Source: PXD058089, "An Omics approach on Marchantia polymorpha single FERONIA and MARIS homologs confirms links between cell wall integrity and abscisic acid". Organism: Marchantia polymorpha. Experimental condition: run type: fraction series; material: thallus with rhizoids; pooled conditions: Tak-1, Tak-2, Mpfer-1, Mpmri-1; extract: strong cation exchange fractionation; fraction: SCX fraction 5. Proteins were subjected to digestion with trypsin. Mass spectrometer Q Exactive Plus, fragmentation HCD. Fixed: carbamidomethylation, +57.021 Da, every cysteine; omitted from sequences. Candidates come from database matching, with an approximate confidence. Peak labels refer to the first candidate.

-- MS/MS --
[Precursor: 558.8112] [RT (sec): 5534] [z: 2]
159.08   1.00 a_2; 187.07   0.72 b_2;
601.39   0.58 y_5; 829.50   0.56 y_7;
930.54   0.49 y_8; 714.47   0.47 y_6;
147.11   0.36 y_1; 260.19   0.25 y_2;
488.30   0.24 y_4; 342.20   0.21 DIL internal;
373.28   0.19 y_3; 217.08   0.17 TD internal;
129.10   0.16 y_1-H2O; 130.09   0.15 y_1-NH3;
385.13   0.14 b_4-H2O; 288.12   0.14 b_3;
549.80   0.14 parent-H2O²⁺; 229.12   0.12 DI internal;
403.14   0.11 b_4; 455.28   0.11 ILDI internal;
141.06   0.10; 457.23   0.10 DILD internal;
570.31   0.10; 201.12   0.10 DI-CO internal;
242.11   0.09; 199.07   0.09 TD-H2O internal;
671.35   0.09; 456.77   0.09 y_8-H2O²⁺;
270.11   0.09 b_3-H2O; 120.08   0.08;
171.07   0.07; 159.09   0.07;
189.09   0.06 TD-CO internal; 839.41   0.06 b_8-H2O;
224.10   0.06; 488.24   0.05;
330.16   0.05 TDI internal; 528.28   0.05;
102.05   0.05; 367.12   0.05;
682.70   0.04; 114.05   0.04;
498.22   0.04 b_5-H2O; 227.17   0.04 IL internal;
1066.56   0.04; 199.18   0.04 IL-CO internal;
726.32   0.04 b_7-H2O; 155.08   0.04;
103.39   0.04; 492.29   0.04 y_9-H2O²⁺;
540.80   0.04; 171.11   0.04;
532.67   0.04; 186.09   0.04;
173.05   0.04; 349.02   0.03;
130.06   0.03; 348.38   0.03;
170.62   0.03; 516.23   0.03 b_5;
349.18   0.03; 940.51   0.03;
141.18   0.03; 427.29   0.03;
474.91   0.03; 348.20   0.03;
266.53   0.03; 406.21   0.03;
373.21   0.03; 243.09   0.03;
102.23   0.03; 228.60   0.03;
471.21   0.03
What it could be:
* DATDILDILK - near certain, 99%
PTMs: none
Elemental formula: C49H85N11O18
Bonds covered: 8 of 9
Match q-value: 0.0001
Source protein: Uncharacterized protein (AXG93_1089s1060, A0A176WI30)
Taxon: Marchantia polymorpha